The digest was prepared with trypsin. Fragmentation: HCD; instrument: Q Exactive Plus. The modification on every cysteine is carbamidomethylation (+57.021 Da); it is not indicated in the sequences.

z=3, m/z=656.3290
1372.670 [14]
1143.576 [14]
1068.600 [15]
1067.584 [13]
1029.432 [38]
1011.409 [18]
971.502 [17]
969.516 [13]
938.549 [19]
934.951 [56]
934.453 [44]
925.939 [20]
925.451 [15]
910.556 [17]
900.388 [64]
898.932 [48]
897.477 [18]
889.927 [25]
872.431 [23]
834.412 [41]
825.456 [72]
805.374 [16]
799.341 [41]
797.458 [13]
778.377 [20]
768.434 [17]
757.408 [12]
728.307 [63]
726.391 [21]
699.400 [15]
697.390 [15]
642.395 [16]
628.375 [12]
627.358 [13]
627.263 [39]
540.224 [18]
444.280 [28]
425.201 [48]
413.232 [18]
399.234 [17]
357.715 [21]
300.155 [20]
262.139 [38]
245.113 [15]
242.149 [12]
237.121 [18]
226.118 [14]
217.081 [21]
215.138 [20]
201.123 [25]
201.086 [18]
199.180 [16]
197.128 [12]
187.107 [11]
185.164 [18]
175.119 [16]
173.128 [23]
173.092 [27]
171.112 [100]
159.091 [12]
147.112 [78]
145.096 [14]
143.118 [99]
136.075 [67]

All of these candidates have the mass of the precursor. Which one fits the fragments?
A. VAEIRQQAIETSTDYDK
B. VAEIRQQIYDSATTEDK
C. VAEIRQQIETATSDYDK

Final answer: C, VAEIRQQIETATSDYDK.

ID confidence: firm
Marked peaks: 147.112 = y_1 +K | 262.139 = y_2 +D | 425.201 = y_3 +Y | 540.224 = y_4 +D | 627.263 = y_5 +S | 728.307 = y_6 +T | 799.341 = y_7 +A | 900.388 = y_8 +T | 1029.432 = y_9 +E | 834.412 = y_14++ | 898.932 = y_15++ +E | 934.453 = y_16++ +A | 171.112 = b_2 +VA | 300.155 = b_3 +E | 413.232 = b_4 +I | 697.390 = b_6 +RQ | 825.456 = b_7 +Q | 938.549 = b_8 +I | 1067.584 = b_9 +E | 245.113 = y_2-NH3 | 1011.409 = y_9-H2O | 889.927 = y_15-H2O++ | 925.451 = y_16-H2O++ | 925.939 = y_16-NH3++ | 143.118 = a_2 | 797.458 = a_7 | 145.096 = internal TA-CO | 173.092 = internal TA | 201.086 = internal AE | 242.149 = internal QI | 399.234 = internal EIR | 136.075 = immonium Y | 934.951 = y_16++ M+1